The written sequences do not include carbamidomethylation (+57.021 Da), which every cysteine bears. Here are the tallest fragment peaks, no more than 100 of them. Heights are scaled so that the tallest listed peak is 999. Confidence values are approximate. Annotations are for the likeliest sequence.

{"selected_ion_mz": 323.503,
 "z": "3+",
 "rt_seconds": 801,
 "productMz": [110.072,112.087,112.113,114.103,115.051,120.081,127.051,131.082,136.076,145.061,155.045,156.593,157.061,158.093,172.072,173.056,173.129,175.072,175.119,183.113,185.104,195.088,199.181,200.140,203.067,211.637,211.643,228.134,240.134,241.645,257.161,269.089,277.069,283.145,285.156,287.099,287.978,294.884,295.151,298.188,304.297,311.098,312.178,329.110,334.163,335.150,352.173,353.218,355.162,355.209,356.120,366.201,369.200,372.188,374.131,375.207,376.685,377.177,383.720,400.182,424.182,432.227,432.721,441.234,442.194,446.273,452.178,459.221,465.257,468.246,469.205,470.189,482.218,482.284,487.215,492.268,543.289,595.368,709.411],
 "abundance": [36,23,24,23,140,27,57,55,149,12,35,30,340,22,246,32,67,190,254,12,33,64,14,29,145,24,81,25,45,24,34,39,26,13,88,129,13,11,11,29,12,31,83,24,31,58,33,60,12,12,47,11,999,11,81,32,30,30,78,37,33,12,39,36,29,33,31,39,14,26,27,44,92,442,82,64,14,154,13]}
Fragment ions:
y(1): 175.119
y(2): 312.178
y(2)++: 156.593
y(3): 369.200
y(3)++: 185.104
y(4): 482.284
y(4)++: 241.645
y(5): 595.368
y(5)++: 298.188
y(6): 709.411
y(6)++: 355.209
y(7)++: 383.720
y(8)++: 441.234
b(2): 203.067
b(4): 374.131
b(5): 487.215
y(1)-NH3: 158.093
y(2)-NH3: 295.151
y(3)-NH3: 352.173
y(4)-NH3: 465.257
y(7)-NH3++: 375.207
y(8)-H2O++: 432.227
y(8)-NH3++: 432.721
b(4)-H2O: 356.120
b(5)-H2O: 469.205
b(5)-NH3: 470.189
a(2): 175.072
a(5): 459.221
int DG-CO: 145.061
int GN: 172.072
int DG: 173.056
int GH: 195.088
int NL-CO: 200.140
int NL: 228.134
int GNL: 285.156
int DGN: 287.099
int DGNL: 400.182
immonium H: 110.072
immonium R-NH3: 112.087
Possible peptides:
- SDGNLIGHR (secure)
PTMs: none
Backbone bonds with an ion: 8 of 8
Protein match: Zinc finger and BTB domain-containing protein 43 (ZBTB43, O43298)
Location: 330-338
Measured neutral mass: 967.487 Da

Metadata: In terms of species, the sample is from Homo sapiens. The sample: strain: U2OS; material: cells; method: Q Exactive HF; fraction: F2. Proteins were proteolysed with trypsin. Method used for fragmentation: HCD.